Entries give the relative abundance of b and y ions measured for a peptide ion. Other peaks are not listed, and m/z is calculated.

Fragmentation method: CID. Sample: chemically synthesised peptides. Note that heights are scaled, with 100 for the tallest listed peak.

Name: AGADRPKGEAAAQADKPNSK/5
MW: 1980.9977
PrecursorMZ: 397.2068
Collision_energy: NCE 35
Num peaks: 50
129.066 3 b2
147.113 1 y1
191.783 1 y5+++
200.103 3 b3
223.124 1 y4++
230.126 1 y6+++
232.798 1 b7+++
234.145 1 y2
253.805 3 y7+++
284.646 1 b6++
287.171 4 y5++
296.491 11 y8+++
320.170 18 y9+++
342.177 12 b11+++
343.849 1 y10+++
344.685 14 y6++
348.693 1 b7++
365.856 25 b12+++
367.528 1 y11+++
377.204 1 b8++
380.203 100 y7++
408.542 11 b13+++
410.542 1 y12+++
432.221 3 b14+++
441.725 2 b9++
444.233 53 y8++
445.241 8 y4
471.231 3 b5
472.248 1 y14+++
477.244 25 b10++
479.751 16 y9++
512.762 97 b11++
513.262 97 b16+++
515.270 1 y10++
545.613 1 b17+++
548.281 43 b12++
550.788 1 y11++
556.632 11 y16+++
568.284 1 b6
573.336 1 y5
594.975 1 y17+++
612.310 7 b13++
612.638 7 b19+++
637.661 1 y19+++
643.820 1 y13++
688.362 1 y6
696.379 1 b7
759.400 1 y7
882.443 1 b9
953.480 1 b10

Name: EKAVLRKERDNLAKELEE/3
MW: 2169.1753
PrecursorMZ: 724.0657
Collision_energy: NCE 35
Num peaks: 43
258.145 1 b2
271.171 1 b5++
277.103 3 y2
324.166 1 y5++
329.182 2 b3
390.187 3 y3
413.269 1 b7++
416.227 1 y7++
428.250 1 b4
473.248 1 y8++
477.790 1 b8++
519.230 3 y4
541.334 1 b5
555.841 6 b9++
608.812 11 y10++
613.354 25 b10++
647.325 9 y5
673.333 3 y11++
697.436 9 b6
718.362 2 y6
726.918 1 b12++
762.436 39 b13++
815.431 1 y13++
825.531 4 b7
826.484 78 b14++
831.446 3 y7
871.973 3 y14++
891.005 85 b15++
921.508 9 y15++
945.489 14 y8
947.547 100 b16++
954.573 9 b8
957.026 39 y16++
1012.068 30 b17++
1021.074 3 y17++
1060.516 2 y9
1110.674 1 b9
1216.617 1 y10
1225.701 1 b10
1345.659 1 y11
1473.754 1 y12
1523.865 1 b13
1651.960 1 b14

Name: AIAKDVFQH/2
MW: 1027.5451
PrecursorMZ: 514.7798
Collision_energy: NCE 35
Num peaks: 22
156.077 41 y1
185.128 16 b2
250.147 1 b5++
256.166 5 b3
284.135 5 y2
323.153 1 y5++
373.216 1 b7++
384.261 4 b4
387.201 15 y6++
422.719 100 y7++
431.204 21 y3
437.245 2 b8++
479.261 21 y8++
499.287 22 b5
530.272 19 y4
598.356 19 b6
645.299 59 y5
745.424 20 b7
773.394 24 y6
844.431 59 y7
873.483 67 b8
957.515 1 y8

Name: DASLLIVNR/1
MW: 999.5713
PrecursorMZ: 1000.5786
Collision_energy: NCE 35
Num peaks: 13
274.103 1 b3
289.162 1 y2
387.187 2 b4
388.230 1 y3
500.271 8 b5
501.314 2 y4
613.356 4 b6
614.398 2 y5
712.424 1 b7
727.482 2 y6
814.515 3 y7
826.467 1 b8
885.552 100 y8

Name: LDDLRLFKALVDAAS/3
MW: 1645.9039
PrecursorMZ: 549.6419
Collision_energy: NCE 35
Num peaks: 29
177.087 1 y2
229.118 1 b2
248.124 1 y3
307.169 1 b5++
344.145 1 b3
363.151 1 y4
437.245 1 b7++
457.229 1 b4
462.219 1 y5
501.293 3 b8++
517.798 2 y10++
536.811 1 b9++
575.304 1 y6
593.353 4 b10++
613.330 1 b5
642.887 10 b11++
646.341 1 y7
652.390 1 y12++
700.401 12 b12++
709.904 2 y13++
726.414 2 b6
735.919 28 b13++
767.417 1 y14++
771.438 100 b14++
774.436 1 y8
873.483 6 b7
1001.578 1 b8
1072.615 1 b9
1284.767 1 b11

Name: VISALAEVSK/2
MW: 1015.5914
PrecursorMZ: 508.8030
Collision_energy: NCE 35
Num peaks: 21
147.113 1 y1
213.160 20 b2
234.145 2 y2
267.150 1 y5++
300.192 3 b3
333.213 2 y3
359.211 1 y7++
371.229 4 b4
402.727 3 y8++
459.269 1 y9++
462.256 8 y4
484.313 9 b5
533.293 15 y5
555.350 5 b6
646.377 11 y6
684.393 1 b7
717.414 6 y7
783.461 3 b8
804.446 100 y8
870.493 6 b9
917.530 1 y9

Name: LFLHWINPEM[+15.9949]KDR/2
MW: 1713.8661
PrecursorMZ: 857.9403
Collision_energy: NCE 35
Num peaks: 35
261.160 4 b2
290.146 5 y2
374.244 2 b3
396.189 1 y6++
418.241 6 y3
453.211 2 y7++
462.758 1 b7++
509.753 2 y8++
511.285 40 b8++
511.303 40 b4
565.276 14 y4
575.806 1 b9++
602.793 9 y9++
649.324 2 b10++
671.322 77 y10++
694.319 5 y5
697.382 81 b5
713.371 10 b11++
727.864 60 y11++
770.884 4 b12++
791.372 64 y6
801.398 6 y12++
810.466 77 b6
905.415 87 y7
924.509 44 b7
1018.499 100 y8
1021.562 2 b8
1150.604 14 b9
1204.578 87 y9
1297.640 4 b10
1341.637 14 y10
1425.735 4 b11
1454.721 2 y11
1540.762 21 b12
1601.789 1 y12

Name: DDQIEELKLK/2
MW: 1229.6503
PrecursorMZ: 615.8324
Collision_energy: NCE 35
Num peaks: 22
231.061 10 b2
260.197 16 y2
359.120 37 b3
380.234 1 y6++
388.292 15 y3
436.776 1 y7++
472.204 13 b4
486.238 2 b8++
500.806 26 y8++
501.376 33 y4
542.780 1 b9++
558.319 63 y9++
601.246 7 b5
630.419 26 y5
730.289 11 b6
759.461 100 y6
843.373 13 b7
872.545 58 y7
971.468 3 b8
1000.604 4 y8
1084.552 18 b9
1115.631 1 y9